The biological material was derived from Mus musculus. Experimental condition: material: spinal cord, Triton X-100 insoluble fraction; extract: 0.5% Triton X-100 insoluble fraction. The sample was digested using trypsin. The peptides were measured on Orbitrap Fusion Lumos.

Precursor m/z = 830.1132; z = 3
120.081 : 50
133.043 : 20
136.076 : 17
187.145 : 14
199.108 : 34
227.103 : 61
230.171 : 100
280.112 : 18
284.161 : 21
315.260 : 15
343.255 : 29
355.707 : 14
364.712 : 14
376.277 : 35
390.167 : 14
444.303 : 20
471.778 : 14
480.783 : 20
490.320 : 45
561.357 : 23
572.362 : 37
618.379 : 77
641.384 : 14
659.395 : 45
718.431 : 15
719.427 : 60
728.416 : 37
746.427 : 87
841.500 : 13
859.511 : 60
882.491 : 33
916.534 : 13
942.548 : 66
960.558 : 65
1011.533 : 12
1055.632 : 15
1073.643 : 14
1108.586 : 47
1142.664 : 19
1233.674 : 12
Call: [+229.1629]-ITQSSLTIC[+57.0215]FPEYTGANK[+229.1629], probability 99%
Modifications: a TMT 6/10/11-plex tag on the N-terminus, carbamidomethylation on C9 and a TMT 6/10/11-plex tag on K18; Formula: C105[13C]8H180N24[15N]2O34S; Monoisotopic mass: 2487.3085 Da; Error: +3.7 ppm; Cleavages seen: 17 of 17; Order not shown by the fragments: none
Peaks accounted for: immonium F 120.081; immonium C(cam) 133.043; immonium Y 136.076; internal-PE-CO 199.108; internal-PE 227.103; whole tag 230.171; a1 315.260; b1 343.255; y1 376.277; internal-PEY 390.167; b2 444.303; y2 490.320; y3 561.357; b3 572.362; y4 618.379; b4-H2O 641.384; b4 659.395; a5 718.431; y5 719.427; b5-H2O 728.416; b5 746.427; b6-H2O 841.500; b6 859.511; y6 882.491; b7-H2O 942.548; b7 960.558; y7 1011.533; b8-H2O 1055.632; b8 1073.643; y8 1108.586; b9 1233.674